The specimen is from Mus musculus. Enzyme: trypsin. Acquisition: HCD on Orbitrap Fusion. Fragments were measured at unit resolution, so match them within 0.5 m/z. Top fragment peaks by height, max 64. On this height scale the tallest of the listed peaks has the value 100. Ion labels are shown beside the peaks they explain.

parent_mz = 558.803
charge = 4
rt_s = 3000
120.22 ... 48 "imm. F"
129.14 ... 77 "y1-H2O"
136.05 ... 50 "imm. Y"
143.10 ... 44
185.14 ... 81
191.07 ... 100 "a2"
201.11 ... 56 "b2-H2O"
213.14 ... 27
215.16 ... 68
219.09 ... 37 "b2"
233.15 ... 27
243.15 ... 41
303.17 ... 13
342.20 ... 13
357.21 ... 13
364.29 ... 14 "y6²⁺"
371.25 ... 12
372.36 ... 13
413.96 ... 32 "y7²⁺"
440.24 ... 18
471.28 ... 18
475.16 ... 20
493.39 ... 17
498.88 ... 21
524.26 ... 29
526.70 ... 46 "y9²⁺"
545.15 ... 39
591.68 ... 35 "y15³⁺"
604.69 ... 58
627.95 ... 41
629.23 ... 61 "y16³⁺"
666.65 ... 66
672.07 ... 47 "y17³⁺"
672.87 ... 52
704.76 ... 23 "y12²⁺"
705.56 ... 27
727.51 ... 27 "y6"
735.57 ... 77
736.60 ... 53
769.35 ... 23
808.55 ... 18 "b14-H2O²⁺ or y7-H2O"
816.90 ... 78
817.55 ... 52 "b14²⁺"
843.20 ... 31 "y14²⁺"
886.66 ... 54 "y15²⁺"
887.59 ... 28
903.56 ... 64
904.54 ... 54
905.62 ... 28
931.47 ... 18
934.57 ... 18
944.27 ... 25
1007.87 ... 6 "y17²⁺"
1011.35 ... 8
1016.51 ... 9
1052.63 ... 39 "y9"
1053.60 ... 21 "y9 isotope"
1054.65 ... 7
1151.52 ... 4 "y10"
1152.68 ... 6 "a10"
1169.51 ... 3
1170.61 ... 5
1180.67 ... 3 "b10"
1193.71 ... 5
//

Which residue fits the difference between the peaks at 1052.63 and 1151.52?
Peak-to-peak difference 98.89; matches valine (V), residue mass 99.07.

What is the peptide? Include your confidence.
1. AFELSYLEKVPEVKDTVHK | 99%

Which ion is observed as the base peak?
Ion a2 is the peak at m/z 191.07: the first 2 residues (AF), charge 1+, minus CO.

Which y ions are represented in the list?
y6, y7, y9, y10, y12, y14, y15, y16 and y17.

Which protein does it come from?
FH1/FH2 domain-containing protein 3 (Fhod3, Q76LL6), residues 1260 to 1278.

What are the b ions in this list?
b2, b10 and b14.